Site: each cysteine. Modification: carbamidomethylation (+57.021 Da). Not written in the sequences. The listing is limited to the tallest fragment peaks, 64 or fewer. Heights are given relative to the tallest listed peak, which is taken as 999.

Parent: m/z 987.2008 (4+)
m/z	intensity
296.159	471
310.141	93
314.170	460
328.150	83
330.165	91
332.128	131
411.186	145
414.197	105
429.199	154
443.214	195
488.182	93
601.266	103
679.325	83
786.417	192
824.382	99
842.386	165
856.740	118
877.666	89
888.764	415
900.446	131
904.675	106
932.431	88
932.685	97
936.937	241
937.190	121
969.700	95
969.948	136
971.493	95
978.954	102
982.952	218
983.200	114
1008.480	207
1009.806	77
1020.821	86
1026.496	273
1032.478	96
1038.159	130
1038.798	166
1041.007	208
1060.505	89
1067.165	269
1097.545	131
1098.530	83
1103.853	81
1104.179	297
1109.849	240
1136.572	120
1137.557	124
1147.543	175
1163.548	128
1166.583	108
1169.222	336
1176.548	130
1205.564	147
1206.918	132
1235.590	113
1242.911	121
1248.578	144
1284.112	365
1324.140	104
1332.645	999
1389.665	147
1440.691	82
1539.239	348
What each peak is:
| m/z | ion |
|---|---|
| 679.325 | y6 |
| 1008.480 | y9 +DTL |
| 1136.572 | y10 +K |
| 1041.007 | y18 2+ |
| 1097.545 | y19 2+ +I |
| 1038.159 | y27 3+ |
| 1067.165 | y28 3+ +S |
| 1109.849 | y29 3+ +Q |
| 1147.543 | y30 3+ +I |
| 1176.548 | y31 3+ +S |
| 1205.564 | y32 3+ +S |
| 1248.578 | y33 3+ +E |
| 332.128 | b3 +AME |
| 488.182 | b5-H2O |
| 601.266 | b6-H2O |
| 982.952 | precursor-NH3 4+ |
| 330.165 | int(DTL) |
| 983.200 | precursor-NH3 4+ isotope |
Peptide call: AMESSIQSSGDHQEQHISVQEMQELKDTLSQSETK, probability 90%
Formula: C160H261N47O65S2
Precursor error: -6.7 ppm
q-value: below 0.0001
Precursor neutral mass: 3944.774 Da
Residues the ladder does not order: A1-M2, S9-H16, S18-L25, D27-L29, S30-K35

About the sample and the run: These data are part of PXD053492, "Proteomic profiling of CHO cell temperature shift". Sample: Cricetulus griseus. Experimental condition: strain: CHO-K1 (monoclonal antibody producing); material: cells; medium: SFM-II; treatment: 37 °C (no shift). Proteins were cut into peptides with trypsin. Fragmentation by HCD; spectra measured on Orbitrap Eclipse.